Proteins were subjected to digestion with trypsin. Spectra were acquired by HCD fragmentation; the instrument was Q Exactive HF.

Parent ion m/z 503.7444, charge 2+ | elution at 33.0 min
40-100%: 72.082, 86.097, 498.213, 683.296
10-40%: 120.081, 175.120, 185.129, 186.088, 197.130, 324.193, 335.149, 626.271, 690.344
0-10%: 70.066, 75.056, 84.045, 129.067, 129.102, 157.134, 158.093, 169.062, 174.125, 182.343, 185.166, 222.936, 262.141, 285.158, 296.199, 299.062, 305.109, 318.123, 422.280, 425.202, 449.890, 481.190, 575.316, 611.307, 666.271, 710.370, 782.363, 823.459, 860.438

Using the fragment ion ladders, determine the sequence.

Precursor neutral mass is 1005.474 Da (m/z 503.7444, charge state 2+).

y ions read from the C-terminal end; the starting point is water plus a proton (19.018):
y1 175.120: +156.102 = R
y2 335.149: +160.029 = C(+57.02)
y3 498.213: +163.064 = Y
y4 626.271: +128.058 = Q
y5 683.296: +57.025 = G
y6 782.363: +99.067 = V
What is left from the last y ion to MH+: 224.12 = a gap that this step does not resolve

That gives <gap 224.12>VGQYC[+57.0215]R; these steps do not settle the rest.

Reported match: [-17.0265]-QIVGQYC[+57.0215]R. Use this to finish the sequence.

224.12 Da is [-17.0265]-QI, whose residues add up to 224.116.
Peptide mass: 1005.470 Da (calculated).

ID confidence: 99%
Assigned peaks: 72.082: imm(V); 84.045: a1; 86.097: imm(L/I); 158.093: y1-NH3; 175.120: y1; 186.088: internal GQ; 197.130: a2; 285.158: internal VGQ; 296.199: a3; 318.123: y2-NH3; 324.193: b3; 335.149: y2; 481.190: y3-NH3; 498.213: y3; 626.271: y4; 666.271: y5-NH3; 683.296: y5; 782.363: y6